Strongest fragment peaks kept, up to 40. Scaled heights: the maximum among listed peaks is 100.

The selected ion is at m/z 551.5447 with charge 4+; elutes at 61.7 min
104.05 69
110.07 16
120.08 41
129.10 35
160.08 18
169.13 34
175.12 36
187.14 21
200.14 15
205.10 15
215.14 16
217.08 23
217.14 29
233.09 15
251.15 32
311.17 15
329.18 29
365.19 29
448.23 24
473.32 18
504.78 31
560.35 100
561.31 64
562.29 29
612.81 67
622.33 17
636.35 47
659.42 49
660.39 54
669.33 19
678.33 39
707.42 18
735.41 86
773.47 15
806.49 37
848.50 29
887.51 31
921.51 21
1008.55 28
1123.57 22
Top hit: LHNITGVLMTDSDFVSAVKR, probability 99%
Calculated monoisotopic mass: 2202.1467 Da | Cleavages seen: 14 of 19 | Source protein: A-kinase anchor protein 4 (AKAP4, Q5JQC9) | Position in protein: 390-409 | Species: Homo sapiens | Observed mass: 2202.150 Da | Order taken from the database: L1-H2, I4-G6, A17-K19
Annotated peaks: 175.12 is y1, 473.32 is y4, 560.35 is y5, 659.42 is y6, 806.49 is y7, 921.51 is y8, 1008.55 is y9, 504.78 is y9^2, 1123.57 is y10, 562.29 is y10^2, 612.81 is y11^2, 678.33 is y12^2, 251.15 is b2, 365.19 is b3, 636.35 is b6, 735.41 is b7, 848.50 is b8, 669.33 is y12-18^2, 561.31 is b5-18, 707.42 is a7, 187.14 is internal IT-28, 205.10 is internal MT-28, 215.14 is internal IT, 217.08 is internal TD, 233.09 is internal MT, 311.17 is internal NIT-18, 329.18 is internal NIT, 104.05 is immonium M, 110.07 is immonium H, 120.08 is immonium F

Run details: In terms of species, the sample is from Homo sapiens. The sample: material: ejaculated spermatozoa. MS/MS fragmentation: HCD.